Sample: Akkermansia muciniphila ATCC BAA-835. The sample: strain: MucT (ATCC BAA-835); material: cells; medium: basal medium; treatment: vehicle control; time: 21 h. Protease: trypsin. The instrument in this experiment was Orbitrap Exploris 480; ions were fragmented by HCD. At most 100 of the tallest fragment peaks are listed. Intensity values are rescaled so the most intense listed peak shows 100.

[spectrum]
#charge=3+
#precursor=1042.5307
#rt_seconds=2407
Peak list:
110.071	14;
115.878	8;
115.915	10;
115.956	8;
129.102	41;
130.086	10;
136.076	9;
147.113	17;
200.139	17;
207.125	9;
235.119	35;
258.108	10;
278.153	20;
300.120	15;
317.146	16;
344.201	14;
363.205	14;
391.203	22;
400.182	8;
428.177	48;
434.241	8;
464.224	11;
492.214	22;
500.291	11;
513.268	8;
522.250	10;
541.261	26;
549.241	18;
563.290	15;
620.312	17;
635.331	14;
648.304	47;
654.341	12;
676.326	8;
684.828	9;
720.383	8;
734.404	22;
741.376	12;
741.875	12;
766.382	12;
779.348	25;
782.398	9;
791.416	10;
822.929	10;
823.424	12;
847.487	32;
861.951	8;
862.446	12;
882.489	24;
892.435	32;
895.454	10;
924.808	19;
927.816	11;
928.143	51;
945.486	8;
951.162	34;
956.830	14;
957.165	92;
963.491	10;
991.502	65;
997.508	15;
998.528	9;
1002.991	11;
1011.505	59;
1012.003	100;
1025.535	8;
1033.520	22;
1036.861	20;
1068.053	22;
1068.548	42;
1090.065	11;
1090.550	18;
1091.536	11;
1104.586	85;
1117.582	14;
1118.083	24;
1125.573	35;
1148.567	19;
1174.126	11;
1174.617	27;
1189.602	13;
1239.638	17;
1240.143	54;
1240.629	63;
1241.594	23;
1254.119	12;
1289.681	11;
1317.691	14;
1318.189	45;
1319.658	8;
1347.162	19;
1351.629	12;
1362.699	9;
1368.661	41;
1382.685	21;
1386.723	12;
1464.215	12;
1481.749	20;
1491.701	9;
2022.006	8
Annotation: y1 +K (147.11); y2 +M (278.15); y7 (882.49); y8 +D (997.51); y9 +Q (1125.57); y9^2 (563.29); y11 +QD (1368.66); y11^2 (684.83); y12 +I (1481.75); y12^2 (741.38); y14^2 +QL (861.95); y17 +PSD (2022.01); y17^2 (1011.51); y18^2 +I (1068.05); y19^2 +V (1117.58); y20^2 +L (1174.13); y21^2 +M (1239.64); y23^2 +GV (1317.69); y25^3 +PH (956.83); b3 +AAD (258.11); b5 +PH (492.21); b6 +G (549.24); b7 +V (648.30); b8 +M (779.35); b9 +L (892.44); b10 +V (991.50); b11 +I (1104.59); b15^2 (766.38); b16^2 +L (822.93); y1-H2O (129.10); y1-NH3 (130.09); y11-NH3 (1351.63); y11-NH3^2 (676.33); y17-NH3^2 (1002.99); a5 (464.22); a7 (620.31); precursor-NH3^3 (1036.86); internal PSD (300.12); internal VML (344.20); internal PSDQ (428.18); internal PHGVM (522.25); internal PSDQL (541.26); internal PHGVML (635.33); internal PSDQLI (654.34); Imm-H (110.07); y12^2 iso1 (741.88); b16^2 iso1 (823.42); y14^2 iso1 (862.45); y17^2 iso1 (1012.00); y18^2 iso1 (1068.55); y19^2 iso1 (1118.08)
Call: AADPHGVMLVIPSDQLIQDQDSFRTLMK
Confidence: almost certain, 99%
Competing matches: none in contention
Modifications: none
Molecular formula: C136H221N37O43S2
Calculated monoisotopic mass: 3124.5685 Da
Explained intensity: 56%
Backbone bonds with an ion: 17 of 27
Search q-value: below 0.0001
Protein match: mannose-1-phosphate guanylyltransferase (Amuc_1192, B2URD2)
Observed mass: 3124.570 Da
Order taken from the database: A1-D3, P4-H5, P12-D14, Q18-D19, S22-L26